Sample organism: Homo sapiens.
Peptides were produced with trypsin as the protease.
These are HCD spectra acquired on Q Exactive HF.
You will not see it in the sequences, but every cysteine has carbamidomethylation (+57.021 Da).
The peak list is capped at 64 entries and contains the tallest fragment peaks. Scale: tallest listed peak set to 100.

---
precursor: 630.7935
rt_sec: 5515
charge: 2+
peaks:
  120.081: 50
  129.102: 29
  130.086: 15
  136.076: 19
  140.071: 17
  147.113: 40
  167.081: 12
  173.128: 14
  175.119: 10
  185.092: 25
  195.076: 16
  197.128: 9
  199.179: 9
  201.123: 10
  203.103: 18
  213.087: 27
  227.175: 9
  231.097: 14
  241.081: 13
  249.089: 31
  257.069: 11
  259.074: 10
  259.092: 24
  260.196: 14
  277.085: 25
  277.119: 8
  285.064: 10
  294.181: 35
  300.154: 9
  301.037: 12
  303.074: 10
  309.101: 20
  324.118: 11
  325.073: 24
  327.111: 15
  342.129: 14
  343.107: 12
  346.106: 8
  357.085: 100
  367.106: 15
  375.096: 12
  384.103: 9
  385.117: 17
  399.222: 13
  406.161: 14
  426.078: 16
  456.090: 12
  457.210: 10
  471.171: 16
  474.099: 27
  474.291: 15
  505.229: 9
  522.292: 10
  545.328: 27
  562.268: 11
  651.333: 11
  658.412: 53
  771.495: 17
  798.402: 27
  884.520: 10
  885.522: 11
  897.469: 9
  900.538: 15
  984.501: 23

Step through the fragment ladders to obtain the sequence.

From precursor m/z 630.7935 and charge 2+, the neutral mass comes to 1259.572 Da.

From the C-terminus, the y series, with water plus one proton (19.018) as its origin:
y1 147.113: +128.095 = K
y2 294.181: +147.068 = F
y4 522.292: +228.111 = perhaps D + L/I, or E + V, or M + P (order unknown)
y5 651.333: +129.041 = E
y6 798.402: +147.069 = F
y7 897.469: +99.067 = V
y8 984.501: +87.032 = S
Between the last y ion and the whole peptide (MH+): 276.08 = perhaps E + M(+15.99) (order unknown)

Together the steps give [gap 276.08]SVFE[gap 228.111]FK, with each open stretch written as its mass.

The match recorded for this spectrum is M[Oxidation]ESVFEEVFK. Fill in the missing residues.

The gap of 276.08 is M[Oxidation]E, calculated 276.078.
The gap of 228.111 is EV, calculated 228.111.
The whole peptide comes to 1259.574 Da, against 1259.572 measured.

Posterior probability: 0.99
Marked peaks: 147.113 y(1) | 294.181 y(2) | 522.292 y(4) | 651.333 y(5) | 798.402 y(6) | 897.469 y(7) | 984.501 y(8) | 277.085 b(2) | 129.102 y(1)-H2O | 130.086 y(1)-NH3 | 213.087 b(2)-CH4SO | 259.074 b(2)-H2O | 346.106 b(3)-H2O | 249.089 a(2) | 406.161 int(FEE) | 505.229 int(VFEE) | 120.081 imm F